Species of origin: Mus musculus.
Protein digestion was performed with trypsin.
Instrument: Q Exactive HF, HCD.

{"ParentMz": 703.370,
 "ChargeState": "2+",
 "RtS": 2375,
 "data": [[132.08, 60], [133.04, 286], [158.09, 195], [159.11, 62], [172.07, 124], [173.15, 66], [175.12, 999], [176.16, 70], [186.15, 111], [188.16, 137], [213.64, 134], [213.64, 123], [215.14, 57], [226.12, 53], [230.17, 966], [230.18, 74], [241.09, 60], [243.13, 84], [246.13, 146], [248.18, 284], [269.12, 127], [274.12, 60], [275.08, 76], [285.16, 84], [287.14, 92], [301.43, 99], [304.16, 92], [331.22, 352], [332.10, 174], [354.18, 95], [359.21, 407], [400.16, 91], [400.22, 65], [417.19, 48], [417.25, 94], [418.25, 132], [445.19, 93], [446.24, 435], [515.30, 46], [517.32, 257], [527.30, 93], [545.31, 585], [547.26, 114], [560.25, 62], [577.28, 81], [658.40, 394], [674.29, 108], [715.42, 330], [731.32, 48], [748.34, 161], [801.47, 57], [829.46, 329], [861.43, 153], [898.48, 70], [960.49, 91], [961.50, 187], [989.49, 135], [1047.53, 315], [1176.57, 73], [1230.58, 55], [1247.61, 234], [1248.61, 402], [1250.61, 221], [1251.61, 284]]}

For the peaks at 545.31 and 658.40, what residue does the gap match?
The peaks are 113.09 apart, matching leucine or isoleucine (L/I) with residue mass 113.08.

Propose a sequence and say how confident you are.
#1 [+229.1629]-ESVLGNC[+57.0215]LER [firm]

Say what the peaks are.
imm. C(cam) 133.04; y1-NH3 158.09; int(GN) 172.07; y1 175.12; int(LE-CO) 215.14; tag ion 230.17; int(LE) 243.13; int(C[+57.0215]L-CO) 246.13; int(C[+57.0215]L) 274.12; int(NC[+57.0215]) 275.08; int(LGN) 285.16; y2-NH3 287.14; y2 304.16; a1 331.22; int(GNC[+57.0215]) 332.10; b1 359.21; y3-NH3 400.22; y3 417.25; a2 418.25; int(LGNC[+57.0215]) 445.19; b2 446.24; a3 517.32; b3-H2O 527.30; b3 545.31; y4-NH3 560.25; y4 577.28; b4 658.40; y5-NH3 674.29; b5 715.42; y6-NH3 731.32; y6 748.34; a6 801.47; b6 829.46; y7 861.43; y8 960.49; a7 961.50; b7 989.49; y9 1047.53

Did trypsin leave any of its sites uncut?
No missed cleavages.

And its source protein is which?
Serine/threonine-protein kinase SIK3 (Sik3, Q6P4S6), residues 1220 to 1229.